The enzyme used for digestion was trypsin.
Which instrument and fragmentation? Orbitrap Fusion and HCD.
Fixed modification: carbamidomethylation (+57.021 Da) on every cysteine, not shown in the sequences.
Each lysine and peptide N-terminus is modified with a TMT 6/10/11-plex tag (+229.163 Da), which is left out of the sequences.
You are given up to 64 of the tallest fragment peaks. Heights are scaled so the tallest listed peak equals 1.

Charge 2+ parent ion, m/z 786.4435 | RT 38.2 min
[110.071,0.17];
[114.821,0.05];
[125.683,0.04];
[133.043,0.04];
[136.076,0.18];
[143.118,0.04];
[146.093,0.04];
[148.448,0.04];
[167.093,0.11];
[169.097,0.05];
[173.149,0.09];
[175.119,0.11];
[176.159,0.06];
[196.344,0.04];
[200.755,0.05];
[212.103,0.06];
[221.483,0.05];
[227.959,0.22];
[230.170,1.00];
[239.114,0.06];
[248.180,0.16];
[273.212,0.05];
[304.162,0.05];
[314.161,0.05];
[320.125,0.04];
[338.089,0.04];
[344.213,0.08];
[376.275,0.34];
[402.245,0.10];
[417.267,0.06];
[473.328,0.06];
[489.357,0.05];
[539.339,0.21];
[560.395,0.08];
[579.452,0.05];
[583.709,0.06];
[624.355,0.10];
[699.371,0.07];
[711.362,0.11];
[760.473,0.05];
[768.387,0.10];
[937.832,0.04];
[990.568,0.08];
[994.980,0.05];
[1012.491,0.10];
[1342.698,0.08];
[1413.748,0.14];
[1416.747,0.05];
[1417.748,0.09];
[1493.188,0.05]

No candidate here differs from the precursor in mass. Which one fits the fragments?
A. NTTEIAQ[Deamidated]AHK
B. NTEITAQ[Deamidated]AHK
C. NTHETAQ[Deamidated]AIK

C.

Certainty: 0.98
Fragment annotation:
376.275,y1
489.357,y2
560.395,y3
760.473,y5
990.568,y7
344.213,b1
711.362,b4
1012.491,b7
417.267,a2
110.071,imm. H
230.170,whole tag